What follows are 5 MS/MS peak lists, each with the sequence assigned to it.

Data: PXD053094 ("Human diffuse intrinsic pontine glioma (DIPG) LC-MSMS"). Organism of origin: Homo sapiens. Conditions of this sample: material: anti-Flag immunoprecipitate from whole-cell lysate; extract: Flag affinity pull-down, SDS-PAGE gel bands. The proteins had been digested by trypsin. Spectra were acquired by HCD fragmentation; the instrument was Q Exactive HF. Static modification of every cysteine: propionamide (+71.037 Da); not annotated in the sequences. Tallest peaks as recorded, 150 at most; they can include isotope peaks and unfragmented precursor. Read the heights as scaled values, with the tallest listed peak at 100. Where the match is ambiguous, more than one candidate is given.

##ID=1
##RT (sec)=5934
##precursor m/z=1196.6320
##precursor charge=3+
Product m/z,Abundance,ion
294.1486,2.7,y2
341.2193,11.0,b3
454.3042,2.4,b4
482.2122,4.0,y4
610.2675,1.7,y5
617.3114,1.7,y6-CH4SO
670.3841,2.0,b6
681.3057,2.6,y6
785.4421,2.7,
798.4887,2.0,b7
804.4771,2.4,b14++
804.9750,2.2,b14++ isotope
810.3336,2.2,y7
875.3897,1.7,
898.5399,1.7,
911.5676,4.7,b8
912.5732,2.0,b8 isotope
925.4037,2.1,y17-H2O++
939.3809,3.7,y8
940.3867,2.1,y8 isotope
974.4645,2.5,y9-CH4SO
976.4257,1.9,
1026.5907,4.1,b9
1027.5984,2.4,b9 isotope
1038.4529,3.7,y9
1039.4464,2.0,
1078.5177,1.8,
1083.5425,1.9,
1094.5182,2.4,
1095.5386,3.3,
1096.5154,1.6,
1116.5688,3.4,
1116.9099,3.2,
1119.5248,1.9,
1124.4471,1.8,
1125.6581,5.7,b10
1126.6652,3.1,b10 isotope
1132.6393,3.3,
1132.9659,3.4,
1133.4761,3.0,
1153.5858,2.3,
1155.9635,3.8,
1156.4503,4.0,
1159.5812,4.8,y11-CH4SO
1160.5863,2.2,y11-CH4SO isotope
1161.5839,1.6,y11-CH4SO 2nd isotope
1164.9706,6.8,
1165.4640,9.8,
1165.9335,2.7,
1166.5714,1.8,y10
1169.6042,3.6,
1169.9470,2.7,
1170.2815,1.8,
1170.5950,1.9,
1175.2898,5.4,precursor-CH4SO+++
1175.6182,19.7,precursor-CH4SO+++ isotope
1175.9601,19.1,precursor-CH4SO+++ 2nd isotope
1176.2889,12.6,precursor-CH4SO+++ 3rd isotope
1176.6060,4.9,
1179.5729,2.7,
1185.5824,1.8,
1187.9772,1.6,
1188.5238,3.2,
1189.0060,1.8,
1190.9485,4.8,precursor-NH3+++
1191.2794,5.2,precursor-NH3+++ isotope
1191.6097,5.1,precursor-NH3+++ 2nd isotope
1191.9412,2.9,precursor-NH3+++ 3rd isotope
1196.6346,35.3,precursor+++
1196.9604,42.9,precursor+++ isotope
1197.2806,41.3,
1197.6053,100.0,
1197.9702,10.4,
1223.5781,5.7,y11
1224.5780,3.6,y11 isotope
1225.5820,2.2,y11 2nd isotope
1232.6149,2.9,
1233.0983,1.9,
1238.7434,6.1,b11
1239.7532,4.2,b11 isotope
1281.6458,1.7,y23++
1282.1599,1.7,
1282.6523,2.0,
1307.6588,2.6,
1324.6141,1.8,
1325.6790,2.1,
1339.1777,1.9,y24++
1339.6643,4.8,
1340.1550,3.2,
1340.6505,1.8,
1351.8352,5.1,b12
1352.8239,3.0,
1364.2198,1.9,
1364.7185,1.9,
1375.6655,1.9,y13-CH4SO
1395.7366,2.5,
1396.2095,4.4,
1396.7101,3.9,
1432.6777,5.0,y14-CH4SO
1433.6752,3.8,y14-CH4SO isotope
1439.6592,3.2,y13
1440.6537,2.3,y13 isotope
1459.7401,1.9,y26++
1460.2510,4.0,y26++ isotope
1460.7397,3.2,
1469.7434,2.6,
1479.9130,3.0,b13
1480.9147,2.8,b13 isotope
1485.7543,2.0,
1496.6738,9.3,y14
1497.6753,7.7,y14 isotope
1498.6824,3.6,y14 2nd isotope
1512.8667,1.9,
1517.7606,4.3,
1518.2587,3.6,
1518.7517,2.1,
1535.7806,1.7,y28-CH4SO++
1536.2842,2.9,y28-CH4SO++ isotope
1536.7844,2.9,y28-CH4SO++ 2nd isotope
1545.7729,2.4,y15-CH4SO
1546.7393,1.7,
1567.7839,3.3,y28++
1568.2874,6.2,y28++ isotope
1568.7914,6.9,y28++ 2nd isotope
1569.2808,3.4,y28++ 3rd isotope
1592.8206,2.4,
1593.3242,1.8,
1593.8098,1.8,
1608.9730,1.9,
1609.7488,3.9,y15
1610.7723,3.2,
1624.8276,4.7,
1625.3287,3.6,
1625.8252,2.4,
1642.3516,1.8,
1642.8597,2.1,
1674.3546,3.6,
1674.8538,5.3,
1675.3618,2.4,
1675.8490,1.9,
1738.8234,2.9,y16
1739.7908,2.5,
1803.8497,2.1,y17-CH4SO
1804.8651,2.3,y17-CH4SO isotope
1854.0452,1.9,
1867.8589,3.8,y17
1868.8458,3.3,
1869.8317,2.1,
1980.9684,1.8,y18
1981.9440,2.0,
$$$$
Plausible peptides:
1. IQVLTDKIDVLLQQIEELGSEGKVEEAQGMM[+15.9949]K, probability 90%
2. IQVLTDKIDVLLQQIEELGSEGKVEEAQGM[+15.9949]MK, probability 10%
Positional isomers that this scan does not fully resolve.
Formula: C154H263N39O54S2; Monoisotopic mass: 3586.8474 Da; Precursor error: +7.5 ppm; Bonds covered: 25 of 31; Organism: Homo sapiens; Residues the ladder does not order: I1-V3, T5-D6, S20-E21, G29-M30, M31-K32

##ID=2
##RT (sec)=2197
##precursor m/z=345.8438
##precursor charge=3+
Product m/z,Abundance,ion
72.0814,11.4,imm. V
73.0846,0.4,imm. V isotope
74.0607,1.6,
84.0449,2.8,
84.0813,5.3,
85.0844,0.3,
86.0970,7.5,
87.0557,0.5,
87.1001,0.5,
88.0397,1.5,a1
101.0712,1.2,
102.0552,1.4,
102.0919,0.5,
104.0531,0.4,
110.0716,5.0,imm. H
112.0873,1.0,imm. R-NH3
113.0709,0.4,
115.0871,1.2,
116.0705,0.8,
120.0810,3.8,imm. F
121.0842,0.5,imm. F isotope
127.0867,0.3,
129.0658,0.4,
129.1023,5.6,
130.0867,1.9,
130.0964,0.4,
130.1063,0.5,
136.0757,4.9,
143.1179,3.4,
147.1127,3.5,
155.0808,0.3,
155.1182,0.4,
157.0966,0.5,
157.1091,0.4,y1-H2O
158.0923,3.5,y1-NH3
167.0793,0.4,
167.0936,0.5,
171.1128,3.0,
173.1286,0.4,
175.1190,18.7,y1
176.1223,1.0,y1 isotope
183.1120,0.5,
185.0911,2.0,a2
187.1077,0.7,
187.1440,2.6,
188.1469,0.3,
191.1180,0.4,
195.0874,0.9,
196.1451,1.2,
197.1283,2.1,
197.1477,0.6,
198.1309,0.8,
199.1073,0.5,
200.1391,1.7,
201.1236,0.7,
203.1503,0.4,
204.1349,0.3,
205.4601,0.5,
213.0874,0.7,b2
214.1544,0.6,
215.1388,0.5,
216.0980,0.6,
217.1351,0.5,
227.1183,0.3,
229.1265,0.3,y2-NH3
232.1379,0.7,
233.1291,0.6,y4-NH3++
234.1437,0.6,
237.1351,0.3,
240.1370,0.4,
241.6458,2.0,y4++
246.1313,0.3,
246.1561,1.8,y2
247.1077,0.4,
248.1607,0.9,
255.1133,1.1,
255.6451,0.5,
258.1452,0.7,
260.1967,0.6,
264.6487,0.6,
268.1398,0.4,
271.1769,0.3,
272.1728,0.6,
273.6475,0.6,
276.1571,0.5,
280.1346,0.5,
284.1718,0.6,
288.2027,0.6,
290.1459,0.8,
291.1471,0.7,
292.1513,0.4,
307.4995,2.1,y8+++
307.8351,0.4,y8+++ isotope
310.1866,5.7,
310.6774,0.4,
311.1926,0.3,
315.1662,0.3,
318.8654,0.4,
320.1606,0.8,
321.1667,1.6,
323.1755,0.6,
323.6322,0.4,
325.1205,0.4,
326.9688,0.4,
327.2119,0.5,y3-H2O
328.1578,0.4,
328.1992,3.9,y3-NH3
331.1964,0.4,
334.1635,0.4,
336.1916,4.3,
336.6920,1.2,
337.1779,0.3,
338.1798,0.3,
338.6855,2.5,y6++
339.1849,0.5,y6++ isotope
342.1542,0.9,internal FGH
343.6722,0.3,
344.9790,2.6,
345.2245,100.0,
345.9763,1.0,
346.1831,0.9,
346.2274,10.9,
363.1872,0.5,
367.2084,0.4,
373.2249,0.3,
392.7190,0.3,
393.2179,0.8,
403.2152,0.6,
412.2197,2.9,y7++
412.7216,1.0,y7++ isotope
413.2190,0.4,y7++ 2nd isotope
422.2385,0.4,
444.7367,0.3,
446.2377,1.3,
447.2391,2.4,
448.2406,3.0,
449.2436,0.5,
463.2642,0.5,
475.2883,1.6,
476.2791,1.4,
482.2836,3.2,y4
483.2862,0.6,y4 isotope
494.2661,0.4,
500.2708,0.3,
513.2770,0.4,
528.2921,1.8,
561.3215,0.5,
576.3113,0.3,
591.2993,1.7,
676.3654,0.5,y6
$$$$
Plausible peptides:
1. DPFGHHVAR, probability 95%
Formula: C46H66N16O12; Monoisotopic mass: 1034.5046 Da; Precursor error: +4.8 ppm; Bonds covered: 6 of 8; Organism: Homo sapiens; Residues the ladder does not order: G4-H5, H6-V7

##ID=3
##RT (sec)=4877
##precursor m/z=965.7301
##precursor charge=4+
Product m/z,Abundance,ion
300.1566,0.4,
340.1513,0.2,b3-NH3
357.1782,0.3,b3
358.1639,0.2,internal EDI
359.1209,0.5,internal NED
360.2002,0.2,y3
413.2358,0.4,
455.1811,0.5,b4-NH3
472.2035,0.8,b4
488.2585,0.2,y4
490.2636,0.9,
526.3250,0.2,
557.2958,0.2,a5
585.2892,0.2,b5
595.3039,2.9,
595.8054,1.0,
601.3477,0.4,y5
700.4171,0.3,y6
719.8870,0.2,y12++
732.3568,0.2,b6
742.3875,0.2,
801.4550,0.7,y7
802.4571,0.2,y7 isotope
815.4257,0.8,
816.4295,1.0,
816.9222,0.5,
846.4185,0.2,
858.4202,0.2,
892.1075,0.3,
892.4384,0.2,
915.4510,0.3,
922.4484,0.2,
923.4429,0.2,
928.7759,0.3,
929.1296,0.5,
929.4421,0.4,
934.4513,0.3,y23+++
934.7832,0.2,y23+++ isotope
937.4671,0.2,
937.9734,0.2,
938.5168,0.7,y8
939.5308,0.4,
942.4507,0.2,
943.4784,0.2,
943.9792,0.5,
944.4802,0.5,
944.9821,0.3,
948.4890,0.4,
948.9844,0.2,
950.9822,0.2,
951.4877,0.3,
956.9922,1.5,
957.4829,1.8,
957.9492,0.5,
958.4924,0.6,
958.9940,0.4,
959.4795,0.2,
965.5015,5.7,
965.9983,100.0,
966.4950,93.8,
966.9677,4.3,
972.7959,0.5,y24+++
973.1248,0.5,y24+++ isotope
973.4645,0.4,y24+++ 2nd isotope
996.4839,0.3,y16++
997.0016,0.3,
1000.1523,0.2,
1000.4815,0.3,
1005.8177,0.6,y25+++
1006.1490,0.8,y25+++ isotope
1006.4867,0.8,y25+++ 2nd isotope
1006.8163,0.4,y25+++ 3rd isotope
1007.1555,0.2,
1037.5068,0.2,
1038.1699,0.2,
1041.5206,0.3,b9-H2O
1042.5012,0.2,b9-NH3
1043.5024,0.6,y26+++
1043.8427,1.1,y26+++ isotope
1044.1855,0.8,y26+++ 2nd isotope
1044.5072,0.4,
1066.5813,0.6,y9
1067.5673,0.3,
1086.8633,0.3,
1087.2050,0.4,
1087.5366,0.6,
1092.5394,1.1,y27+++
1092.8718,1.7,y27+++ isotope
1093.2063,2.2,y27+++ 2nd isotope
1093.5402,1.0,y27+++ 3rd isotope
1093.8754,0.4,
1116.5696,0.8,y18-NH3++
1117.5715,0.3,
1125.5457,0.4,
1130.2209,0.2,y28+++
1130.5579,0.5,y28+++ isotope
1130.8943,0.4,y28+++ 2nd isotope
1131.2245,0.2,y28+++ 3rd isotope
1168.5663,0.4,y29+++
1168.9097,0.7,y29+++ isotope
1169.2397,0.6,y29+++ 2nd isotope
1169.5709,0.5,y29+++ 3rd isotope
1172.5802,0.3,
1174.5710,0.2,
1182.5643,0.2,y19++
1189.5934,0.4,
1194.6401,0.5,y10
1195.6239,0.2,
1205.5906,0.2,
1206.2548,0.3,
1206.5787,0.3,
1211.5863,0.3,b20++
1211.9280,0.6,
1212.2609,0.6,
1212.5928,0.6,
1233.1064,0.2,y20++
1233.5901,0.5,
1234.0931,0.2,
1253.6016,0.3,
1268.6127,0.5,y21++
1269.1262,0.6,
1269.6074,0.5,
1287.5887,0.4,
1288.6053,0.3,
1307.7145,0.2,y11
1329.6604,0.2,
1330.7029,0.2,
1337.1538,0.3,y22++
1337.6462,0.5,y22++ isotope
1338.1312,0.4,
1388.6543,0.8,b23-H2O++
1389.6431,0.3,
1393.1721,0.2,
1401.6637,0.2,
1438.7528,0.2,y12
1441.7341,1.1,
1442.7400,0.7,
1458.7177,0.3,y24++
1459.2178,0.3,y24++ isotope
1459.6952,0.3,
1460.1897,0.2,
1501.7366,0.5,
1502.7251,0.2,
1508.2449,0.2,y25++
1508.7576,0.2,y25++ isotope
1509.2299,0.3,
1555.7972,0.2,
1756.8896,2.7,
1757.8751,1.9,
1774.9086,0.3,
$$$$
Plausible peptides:
1. LNEDIFIVDQHATDEKYNFEMLQQHTVLQGQR, probability 99%
Formula: C169H259N47O55S; Monoisotopic mass: 3858.8635 Da; Precursor error: +7.2 ppm; Bonds covered: 22 of 31; Organism: Homo sapiens; Residues the ladder does not order: L1-E3, D14-K16, Y17-E20, G30-R32

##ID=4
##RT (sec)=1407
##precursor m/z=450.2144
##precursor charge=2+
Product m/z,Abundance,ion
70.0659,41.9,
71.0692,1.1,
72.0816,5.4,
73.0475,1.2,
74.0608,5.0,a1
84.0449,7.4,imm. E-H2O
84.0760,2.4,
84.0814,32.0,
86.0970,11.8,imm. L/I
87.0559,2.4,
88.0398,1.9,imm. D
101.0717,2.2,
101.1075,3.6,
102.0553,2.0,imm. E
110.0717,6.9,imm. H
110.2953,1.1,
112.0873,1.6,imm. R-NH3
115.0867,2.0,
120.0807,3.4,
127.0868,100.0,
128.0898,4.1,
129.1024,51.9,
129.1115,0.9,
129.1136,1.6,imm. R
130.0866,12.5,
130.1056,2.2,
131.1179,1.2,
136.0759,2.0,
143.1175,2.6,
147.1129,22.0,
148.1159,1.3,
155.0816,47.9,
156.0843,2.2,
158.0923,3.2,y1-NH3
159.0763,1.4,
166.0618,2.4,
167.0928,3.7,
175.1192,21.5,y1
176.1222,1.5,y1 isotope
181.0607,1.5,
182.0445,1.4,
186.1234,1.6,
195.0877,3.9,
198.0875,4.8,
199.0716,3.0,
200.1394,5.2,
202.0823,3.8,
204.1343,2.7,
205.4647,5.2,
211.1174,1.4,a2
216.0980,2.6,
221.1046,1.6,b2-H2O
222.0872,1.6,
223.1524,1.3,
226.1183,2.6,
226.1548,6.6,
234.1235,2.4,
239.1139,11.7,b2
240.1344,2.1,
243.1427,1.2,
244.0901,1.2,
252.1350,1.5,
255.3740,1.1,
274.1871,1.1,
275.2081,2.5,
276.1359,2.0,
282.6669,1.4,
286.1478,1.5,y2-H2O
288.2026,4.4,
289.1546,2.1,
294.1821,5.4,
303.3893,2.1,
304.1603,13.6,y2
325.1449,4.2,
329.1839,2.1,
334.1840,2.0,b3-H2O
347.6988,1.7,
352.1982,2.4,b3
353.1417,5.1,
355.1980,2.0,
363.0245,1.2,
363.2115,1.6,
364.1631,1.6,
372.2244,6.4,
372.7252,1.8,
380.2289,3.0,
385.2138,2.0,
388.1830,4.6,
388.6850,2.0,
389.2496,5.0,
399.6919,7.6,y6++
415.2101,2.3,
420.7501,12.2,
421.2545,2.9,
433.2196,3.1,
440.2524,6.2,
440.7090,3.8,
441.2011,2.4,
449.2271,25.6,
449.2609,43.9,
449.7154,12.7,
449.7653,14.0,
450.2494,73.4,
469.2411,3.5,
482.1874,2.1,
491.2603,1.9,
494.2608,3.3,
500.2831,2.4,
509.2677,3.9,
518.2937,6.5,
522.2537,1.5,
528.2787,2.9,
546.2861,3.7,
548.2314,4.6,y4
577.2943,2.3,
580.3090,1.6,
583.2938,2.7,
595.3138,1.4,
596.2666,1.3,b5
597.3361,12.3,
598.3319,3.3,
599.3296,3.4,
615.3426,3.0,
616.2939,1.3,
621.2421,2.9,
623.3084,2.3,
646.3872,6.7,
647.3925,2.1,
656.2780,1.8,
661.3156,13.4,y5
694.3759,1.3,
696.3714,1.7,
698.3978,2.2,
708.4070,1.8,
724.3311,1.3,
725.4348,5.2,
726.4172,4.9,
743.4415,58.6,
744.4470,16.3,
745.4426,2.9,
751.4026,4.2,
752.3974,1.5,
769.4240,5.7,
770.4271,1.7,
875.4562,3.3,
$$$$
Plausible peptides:
1. THLEDER, probability 90%
Formula: C36H58N12O15; Monoisotopic mass: 898.4145 Da; Precursor error: -0.2 ppm; Bonds covered: 5 of 6; Organism: Homo sapiens; Residues the ladder does not order: E4-D5

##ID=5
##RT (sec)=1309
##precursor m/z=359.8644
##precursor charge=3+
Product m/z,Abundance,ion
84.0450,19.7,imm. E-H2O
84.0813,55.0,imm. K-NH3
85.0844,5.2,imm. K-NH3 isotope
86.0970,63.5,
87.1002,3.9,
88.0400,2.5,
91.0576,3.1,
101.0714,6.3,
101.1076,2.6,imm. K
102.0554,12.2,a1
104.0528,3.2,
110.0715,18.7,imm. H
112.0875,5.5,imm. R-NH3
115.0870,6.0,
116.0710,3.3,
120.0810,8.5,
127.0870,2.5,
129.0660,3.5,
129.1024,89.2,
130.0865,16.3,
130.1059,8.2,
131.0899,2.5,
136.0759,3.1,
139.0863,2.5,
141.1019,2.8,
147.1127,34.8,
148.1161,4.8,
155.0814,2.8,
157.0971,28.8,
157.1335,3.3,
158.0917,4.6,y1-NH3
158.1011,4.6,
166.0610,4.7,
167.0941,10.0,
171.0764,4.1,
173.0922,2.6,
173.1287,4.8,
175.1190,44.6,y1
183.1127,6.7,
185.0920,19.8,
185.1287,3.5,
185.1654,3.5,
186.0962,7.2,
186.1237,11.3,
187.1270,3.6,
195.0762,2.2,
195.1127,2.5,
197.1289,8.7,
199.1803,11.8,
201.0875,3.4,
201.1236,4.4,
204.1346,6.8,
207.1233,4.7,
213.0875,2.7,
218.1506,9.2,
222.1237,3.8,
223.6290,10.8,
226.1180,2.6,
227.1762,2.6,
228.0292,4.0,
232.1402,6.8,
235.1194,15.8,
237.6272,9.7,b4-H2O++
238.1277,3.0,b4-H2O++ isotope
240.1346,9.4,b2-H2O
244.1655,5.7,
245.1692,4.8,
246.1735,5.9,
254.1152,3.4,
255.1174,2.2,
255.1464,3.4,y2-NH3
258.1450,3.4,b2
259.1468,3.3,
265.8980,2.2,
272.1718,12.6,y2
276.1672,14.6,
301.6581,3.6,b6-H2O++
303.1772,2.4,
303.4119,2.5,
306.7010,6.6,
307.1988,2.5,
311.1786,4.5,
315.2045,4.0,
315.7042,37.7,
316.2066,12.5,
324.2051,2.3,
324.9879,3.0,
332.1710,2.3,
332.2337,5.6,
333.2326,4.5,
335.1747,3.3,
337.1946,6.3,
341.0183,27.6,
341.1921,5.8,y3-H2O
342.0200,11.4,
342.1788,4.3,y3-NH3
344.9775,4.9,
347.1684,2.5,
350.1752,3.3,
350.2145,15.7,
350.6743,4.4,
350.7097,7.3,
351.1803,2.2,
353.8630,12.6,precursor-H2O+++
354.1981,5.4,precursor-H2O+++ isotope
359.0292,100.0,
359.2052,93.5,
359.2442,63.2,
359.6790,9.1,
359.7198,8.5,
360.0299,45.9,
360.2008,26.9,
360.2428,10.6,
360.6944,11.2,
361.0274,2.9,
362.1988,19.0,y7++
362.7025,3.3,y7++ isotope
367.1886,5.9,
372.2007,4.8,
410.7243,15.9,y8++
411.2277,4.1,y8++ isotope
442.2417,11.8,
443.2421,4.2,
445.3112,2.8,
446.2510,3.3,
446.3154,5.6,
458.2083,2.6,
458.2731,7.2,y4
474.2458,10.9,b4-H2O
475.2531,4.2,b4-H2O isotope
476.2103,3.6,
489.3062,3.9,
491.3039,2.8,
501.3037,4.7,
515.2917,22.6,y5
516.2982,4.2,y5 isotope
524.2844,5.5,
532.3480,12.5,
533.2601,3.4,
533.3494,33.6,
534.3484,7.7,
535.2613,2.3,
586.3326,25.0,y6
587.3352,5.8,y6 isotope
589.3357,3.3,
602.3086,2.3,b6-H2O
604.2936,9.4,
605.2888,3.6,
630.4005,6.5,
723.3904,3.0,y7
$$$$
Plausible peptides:
1. EKPHAGVSPR, probability 99%
Formula: C46H76N16O14; Monoisotopic mass: 1076.5727 Da; Precursor error: -1.2 ppm; Bonds covered: 7 of 9; Organism: Homo sapiens; Residues the ladder does not order: E1-K2, V7-S8